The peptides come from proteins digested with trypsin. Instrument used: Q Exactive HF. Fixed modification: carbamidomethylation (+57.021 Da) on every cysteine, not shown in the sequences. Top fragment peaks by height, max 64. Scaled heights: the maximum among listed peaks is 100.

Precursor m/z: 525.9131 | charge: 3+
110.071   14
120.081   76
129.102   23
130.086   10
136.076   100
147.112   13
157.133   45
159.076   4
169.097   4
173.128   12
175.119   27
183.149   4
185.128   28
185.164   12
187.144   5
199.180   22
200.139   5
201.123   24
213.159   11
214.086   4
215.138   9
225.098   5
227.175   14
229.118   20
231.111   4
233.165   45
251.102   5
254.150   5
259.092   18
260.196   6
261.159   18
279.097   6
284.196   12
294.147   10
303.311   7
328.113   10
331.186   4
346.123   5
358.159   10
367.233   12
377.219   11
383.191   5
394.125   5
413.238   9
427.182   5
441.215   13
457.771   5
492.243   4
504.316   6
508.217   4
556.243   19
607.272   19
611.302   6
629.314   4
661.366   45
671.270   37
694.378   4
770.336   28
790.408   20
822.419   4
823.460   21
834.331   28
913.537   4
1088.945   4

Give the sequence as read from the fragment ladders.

Precursor m/z 525.9131, charge 3+, neutral mass 1574.717 Da.

We read the y series from the C-terminus, starting from water plus a proton (19.018):
y1 147.112: +128.094 = K
y2 294.147: +147.035 = M(+15.99)
y3 441.215: +147.068 = F
y4 556.243: +115.028 = D
y5 671.270: +115.027 = D
y6 834.331: +163.061 = Y
Last y ion to whole peptide (MH+): 741.39 = an unassigned stretch

The b ladder begins at 1.007 (a proton) and is read from the N-terminus:
b2 185.128: +184.121 = maybe A + L/I; order not shown
b3 284.196: +99.068 = V
b4 413.238: +129.042 = E
b6 629.314: +216.076 = maybe D + T, or E + S; order not shown

Given the precursor mass, the b ion at 629.314 and the y ion at 834.331 break bonds that are 113.09 apart: L/I

From these steps alone: {184.121}VE{216.076}LYDDFM[Oxidation]K. Read L as L or I.

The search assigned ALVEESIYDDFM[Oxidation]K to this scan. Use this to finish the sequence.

184.121 Da is AL, whose residues add up to 184.121.
216.076 Da is ES, whose residues add up to 216.075.
Total: 1574.717 Da calculated, 1574.717 Da from the precursor.

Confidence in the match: near certain, 99%
Ion assignments:
mz,ion
120.081,immonium F
129.102,y1-H2O
130.086,y1-NH3
136.076,immonium Y
147.112,y1
157.133,a2
173.128,int(SI-CO)
185.128,b2
185.164,int(LV-CO)
201.123,int(SI)
213.159,int(LV)
229.118,int(VE)
251.102,int(YD-CO)
259.092,int(EE)
279.097,int(YD)
284.196,b3
294.147,y2
328.113,int(EES-H2O)
346.123,int(EES)
358.159,int(VEE)
377.219,y3-CH4SO
394.125,int(YDD)
413.238,b4
441.215,y3
492.243,y4-CH4SO
556.243,y4
607.272,y5-CH4SO
611.302,b6-H2O
629.314,b6
671.270,y5
770.336,y6-CH4SO
834.331,y6